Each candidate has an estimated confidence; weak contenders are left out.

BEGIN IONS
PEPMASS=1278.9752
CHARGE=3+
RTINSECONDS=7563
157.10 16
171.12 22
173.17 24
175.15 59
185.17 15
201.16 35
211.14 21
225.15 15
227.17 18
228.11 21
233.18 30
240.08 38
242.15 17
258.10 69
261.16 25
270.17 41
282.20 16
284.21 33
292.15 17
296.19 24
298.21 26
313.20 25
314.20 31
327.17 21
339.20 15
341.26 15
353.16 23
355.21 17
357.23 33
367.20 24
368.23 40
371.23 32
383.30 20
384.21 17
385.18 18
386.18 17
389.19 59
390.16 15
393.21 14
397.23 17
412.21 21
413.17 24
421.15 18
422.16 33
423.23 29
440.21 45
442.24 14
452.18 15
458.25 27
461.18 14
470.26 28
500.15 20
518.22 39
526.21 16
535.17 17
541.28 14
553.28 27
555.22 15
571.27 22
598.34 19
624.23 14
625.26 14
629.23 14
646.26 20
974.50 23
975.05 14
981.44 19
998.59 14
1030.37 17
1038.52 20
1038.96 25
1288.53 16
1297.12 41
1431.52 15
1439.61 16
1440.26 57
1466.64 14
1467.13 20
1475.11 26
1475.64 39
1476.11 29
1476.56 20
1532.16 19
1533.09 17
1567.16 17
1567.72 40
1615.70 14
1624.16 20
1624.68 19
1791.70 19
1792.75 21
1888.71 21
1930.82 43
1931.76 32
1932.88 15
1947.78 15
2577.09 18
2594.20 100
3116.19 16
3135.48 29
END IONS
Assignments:
  157.10 y1-H2O
  171.12 b2-H2O
  175.15 y1
  240.08 y3²⁺
  258.10 b3-H2O
  313.20 y2-H2O
  314.20 y2-NH3
  371.23 b4-H2O
  389.19 b4
  390.16 b4+i
  458.25 b5-H2O
  461.18 y3-NH3
  500.15 y8²⁺
  571.27 b6-H2O
  598.34 y4-NH3
  974.50 y16²⁺
  981.44 y8-NH3
  998.59 y8
  1038.96 y17²⁺
  1297.12 y21²⁺
  1439.61 y24²⁺
  1475.64 y25²⁺
  1532.16 y26²⁺
  1567.72 y27²⁺
  1624.16 y28²⁺
  1930.82 y16-NH3
  1931.76 y16-NH3+i
  1947.78 y16
  2594.20 b24
ID: TSSLSILAIAGVEPYQEKPGEEYMNEAQLAHFRR
ID confidence: 90%
Modifications: none
Molecular formula: C169H264N46O54S
Cleavages seen: 13 of 33
Protein match: RNA polymerase-binding transcription factor DksA (dksA, P0ABS3)
Precursor neutral mass: 3833.904 Da
Order taken from the database: T1-L4, S5-I6, G11-E13, P14-E17, P19-M24, N25-E26, A27-H31, F32-R33

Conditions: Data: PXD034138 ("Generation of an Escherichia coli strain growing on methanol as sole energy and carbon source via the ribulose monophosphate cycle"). Sample origin: Escherichia coli. Digest: trypsin. Acquisition was done on Orbitrap Fusion Lumos. Fragment masses are of low resolution, good to about 0.5 m/z.